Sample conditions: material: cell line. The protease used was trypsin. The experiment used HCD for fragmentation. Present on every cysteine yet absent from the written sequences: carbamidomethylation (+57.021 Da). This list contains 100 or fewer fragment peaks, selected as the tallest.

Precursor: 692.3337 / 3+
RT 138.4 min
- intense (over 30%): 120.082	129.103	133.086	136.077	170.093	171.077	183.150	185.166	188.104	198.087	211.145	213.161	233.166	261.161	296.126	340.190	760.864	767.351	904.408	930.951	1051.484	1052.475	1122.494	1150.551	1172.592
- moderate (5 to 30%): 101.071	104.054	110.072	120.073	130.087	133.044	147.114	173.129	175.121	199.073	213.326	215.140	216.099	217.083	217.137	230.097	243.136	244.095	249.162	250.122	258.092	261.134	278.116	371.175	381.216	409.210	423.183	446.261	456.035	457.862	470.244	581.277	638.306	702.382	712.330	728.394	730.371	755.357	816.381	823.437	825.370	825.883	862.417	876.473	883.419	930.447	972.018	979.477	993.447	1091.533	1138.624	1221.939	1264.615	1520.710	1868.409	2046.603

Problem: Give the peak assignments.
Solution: y1 at 175.121 | y4 at 581.277 | y5 at 638.306 | y6 at 767.351 | y7 at 904.408 | y8 at 1051.484 | y9 at 1150.551 | y11++ at 712.330 | y12 at 1520.710 | y12++ at 760.864 | y13++ at 825.370 | y15++ at 930.447 | b2 at 216.099 | y13-H2O++ at 816.381 | b2-H2O at 198.087 | b2-NH3 at 199.073 | b3-NH3 at 296.126 | b4-NH3 at 409.210 | a1 at 101.071 | a2 at 188.104 | internal PL-CO at 183.150 | internal LV-CO at 185.166 | internal PL at 211.145 | internal LV at 213.161 | internal LE-CO at 215.140 | internal PC-CO at 230.097 | internal LE at 243.136 | internal EGG at 244.095 | internal PC at 258.092 | internal GGY at 278.116 | internal PLE at 340.190 | internal PCL at 371.175 | internal PCLV at 470.244 | imm H at 110.072 | imm F at 120.082 | imm C(cam) at 133.044 | imm Y at 136.077

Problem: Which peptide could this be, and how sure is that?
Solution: QSPLEPCLVFHEGGYWR (confident, 99%)